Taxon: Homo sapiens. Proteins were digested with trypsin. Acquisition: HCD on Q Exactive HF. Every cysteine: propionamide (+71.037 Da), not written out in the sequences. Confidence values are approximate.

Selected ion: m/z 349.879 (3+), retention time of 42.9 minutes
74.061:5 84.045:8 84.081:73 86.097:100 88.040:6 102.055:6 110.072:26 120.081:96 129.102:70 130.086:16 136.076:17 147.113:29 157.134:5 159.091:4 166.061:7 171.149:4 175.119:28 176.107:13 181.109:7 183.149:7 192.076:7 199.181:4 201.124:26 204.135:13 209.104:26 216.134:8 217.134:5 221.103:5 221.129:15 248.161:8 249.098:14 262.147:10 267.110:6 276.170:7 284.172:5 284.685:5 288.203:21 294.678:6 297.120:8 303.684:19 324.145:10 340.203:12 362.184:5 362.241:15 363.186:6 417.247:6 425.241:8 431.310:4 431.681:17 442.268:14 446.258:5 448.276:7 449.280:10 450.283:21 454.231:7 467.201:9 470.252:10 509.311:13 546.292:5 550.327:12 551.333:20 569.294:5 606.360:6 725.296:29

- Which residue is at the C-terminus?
  The residue is lysine (K).

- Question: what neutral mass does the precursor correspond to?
  The value is 1046.615 Da, the product of (m/z − 1.00728) and 3.

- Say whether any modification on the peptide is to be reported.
  None to report.

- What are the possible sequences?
  KVVDPFSKK (99%)

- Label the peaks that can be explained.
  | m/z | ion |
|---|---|
| 74.061 | y1 2+ |
| 84.081 | K-NH3 immonium |
| 88.040 | D immonium |
| 120.081 | F immonium |
| 129.102 | y1-H2O |
| 130.086 | y1-NH3 |
| 147.113 | y1 |
| 294.678 | y5-H2O 2+ |
| 303.684 | y5 2+ |
| 362.241 | y3 |
| 425.241 | b4-NH3 |
| 442.268 | b4 |
| 509.311 | y4 |
| 606.360 | y5 |

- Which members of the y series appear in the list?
  y1, y3, y4 and y5.

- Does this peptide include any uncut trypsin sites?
  Missed cleavage count: 2; located after K1 and K8.

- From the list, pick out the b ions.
  b4.